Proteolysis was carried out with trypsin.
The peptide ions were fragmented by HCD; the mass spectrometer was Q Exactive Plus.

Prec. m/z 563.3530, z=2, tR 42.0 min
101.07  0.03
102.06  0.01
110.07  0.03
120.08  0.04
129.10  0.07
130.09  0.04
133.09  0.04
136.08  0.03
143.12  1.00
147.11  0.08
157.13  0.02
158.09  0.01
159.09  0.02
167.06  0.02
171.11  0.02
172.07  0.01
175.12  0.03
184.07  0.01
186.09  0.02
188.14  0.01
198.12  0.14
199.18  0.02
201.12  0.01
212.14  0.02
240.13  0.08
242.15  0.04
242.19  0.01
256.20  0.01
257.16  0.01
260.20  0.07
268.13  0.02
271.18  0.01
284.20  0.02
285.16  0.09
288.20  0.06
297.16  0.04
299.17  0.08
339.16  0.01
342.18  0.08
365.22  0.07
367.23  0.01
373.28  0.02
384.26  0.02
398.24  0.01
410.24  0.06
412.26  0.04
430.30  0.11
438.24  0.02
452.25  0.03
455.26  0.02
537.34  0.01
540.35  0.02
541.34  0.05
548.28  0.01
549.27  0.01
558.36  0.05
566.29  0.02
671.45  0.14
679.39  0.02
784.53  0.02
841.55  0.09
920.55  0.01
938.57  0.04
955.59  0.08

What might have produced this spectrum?
  [Carbamidomethyl]-LNGLLQGLLK [0.85]
  none of these [0.15]

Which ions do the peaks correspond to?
{"101.07": "imm Q", "129.10": "y1-H2O", "130.09": "y1-NH3", "143.12": "a1", "147.11": "y1", "158.09": "internal QG-CO", "171.11": "b1", "172.07": "internal NG", "186.09": "internal QG", "242.15": "internal LQ", "242.19": "y2-H2O", "257.16": "a2", "260.20": "y2", "268.13": "b2-NH3", "284.20": "internal GLL", "285.16": "b2", "299.17": "internal LQG", "342.18": "b3", "373.28": "y3", "398.24": "internal NGLL", "412.26": "internal GLLQ", "430.30": "y4", "438.24": "b4-NH3", "455.26": "b4", "541.34": "y5-NH3", "558.36": "y5", "671.45": "y6", "784.53": "y7", "841.55": "y8", "938.57": "y9-NH3", "955.59": "y9"}